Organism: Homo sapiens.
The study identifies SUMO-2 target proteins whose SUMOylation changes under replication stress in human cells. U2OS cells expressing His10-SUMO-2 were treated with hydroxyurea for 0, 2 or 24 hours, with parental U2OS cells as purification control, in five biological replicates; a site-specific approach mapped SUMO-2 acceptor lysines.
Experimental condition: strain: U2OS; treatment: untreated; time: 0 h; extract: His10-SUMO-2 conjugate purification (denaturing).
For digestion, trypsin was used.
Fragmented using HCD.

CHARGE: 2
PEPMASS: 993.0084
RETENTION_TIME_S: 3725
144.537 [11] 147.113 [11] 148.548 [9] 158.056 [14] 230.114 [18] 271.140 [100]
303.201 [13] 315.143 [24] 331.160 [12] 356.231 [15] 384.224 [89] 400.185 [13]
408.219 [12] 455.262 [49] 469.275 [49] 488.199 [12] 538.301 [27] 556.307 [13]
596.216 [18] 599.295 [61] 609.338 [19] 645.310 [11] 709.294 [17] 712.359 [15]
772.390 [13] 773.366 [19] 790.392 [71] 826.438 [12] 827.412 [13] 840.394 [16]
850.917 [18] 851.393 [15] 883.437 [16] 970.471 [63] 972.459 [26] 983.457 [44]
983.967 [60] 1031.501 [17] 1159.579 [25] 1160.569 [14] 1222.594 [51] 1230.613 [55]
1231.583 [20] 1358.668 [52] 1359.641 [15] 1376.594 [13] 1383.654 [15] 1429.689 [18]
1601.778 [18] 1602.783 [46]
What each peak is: y1+ (147.113) | b1+ (158.056) | int. QT (230.114) | b2+ (271.140) | y3+ (303.201) | a3+ (356.231) | b3+ (384.224) | b4+ (455.262) | b5-H2O+ (538.301) | b5+ (556.307) | b6-H2O+ (609.338) | y7-NH3+ (772.390) | b8+ (826.438) | y9+ (1031.501) | y10+ (1159.579) | y11+ (1230.613) | y12+ (1358.668) | y13+ (1429.689) | y15+ (1601.778)
Candidate: (+43.01)-NLIATAQAQNQQQTEGVK (prob. 99%)
Theoretical neutral mass: 1983.9974 Da
Precursor mass error: +2.5 ppm
Explained intensity: 42%
Backbone bonds with an ion: 11 of 17
Organism: Homo sapiens
Neutral mass: 1984.002 Da
Stretches of unproven order: N10-E15, G16-V17